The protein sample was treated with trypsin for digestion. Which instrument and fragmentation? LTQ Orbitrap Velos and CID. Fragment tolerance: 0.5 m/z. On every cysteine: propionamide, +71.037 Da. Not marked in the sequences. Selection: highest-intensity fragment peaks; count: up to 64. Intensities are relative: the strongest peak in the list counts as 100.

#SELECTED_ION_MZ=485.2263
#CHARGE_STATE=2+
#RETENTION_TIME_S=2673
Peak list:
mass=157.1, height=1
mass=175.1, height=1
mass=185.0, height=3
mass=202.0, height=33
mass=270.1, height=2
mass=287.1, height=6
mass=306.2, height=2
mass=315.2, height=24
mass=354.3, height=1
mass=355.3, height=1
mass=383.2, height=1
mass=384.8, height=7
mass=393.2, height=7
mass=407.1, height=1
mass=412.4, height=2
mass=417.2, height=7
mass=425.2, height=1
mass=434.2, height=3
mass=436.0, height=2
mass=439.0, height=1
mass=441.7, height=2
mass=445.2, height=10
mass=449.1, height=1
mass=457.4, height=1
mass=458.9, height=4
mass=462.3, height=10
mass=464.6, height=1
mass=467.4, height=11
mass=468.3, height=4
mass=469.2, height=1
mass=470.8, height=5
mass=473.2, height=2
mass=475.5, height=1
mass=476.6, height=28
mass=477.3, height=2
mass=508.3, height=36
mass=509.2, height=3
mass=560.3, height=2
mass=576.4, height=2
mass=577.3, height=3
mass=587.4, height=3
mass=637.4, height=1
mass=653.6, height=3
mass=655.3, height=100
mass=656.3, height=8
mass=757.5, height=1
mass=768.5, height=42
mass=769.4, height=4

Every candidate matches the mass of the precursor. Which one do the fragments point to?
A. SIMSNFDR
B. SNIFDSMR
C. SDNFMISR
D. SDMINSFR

Option B.

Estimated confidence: 0.99
Fragment matches:
mz,ion
185.0,b2-NH3
202.0,b2
315.2,b3
384.8,y6^2
393.2,y3
434.2,a4
445.2,b4-NH3
462.3,b4
476.6,precursor-H2O^2
508.3,y4
509.2,y4 iso1
560.3,b5-NH3
577.3,b5
655.3,y5
656.3,y5 iso1
768.5,y6
769.4,y6 iso1